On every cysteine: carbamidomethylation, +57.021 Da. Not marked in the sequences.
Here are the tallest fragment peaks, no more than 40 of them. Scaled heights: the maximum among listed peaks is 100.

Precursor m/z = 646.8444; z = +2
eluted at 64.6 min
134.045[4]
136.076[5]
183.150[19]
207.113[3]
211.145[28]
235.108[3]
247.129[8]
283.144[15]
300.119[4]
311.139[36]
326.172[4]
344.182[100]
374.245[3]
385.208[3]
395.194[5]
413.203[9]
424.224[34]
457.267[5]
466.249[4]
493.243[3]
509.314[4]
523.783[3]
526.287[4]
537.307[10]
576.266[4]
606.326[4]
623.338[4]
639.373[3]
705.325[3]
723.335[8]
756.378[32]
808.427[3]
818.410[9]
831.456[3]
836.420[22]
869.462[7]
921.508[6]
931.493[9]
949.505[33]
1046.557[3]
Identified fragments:
y1 134.045
Imm-Y 136.076
internal-LP-CO 183.150
internal-LP 211.145
y2 247.129
a2 283.144
internal-PDS 300.119
b2 311.139
y3-H2O 326.172
y3 344.182
internal-FIL 374.245
internal-LPDS 413.203
b3 424.224
y4 457.267
a4 509.314
y5-H2O 526.287
b4 537.307
internal-PDSLPL 623.338
y7 756.378
a7 808.427
b7-H2O 818.410
b7 836.420
y8 869.462
a8 921.508
b8-H2O 931.493
b8 949.505
b9 1046.557
Proposed sequence: YFILPDSLPLD
Estimated confidence: high, 99%
PTMs: none
Elemental formula: C63H93N11O18
Calculated monoisotopic mass: 1291.6700 Da
Share of listed intensity explained: 90%
Bond coverage: 7 of 10
Protein: Small nuclear ribonucleoprotein Sm D1 (SNRPD1, P62314)
Protein positions: 67-77
Precursor neutral mass: 1291.674 Da

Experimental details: Sample from Homo sapiens. Ions fragmented via HCD.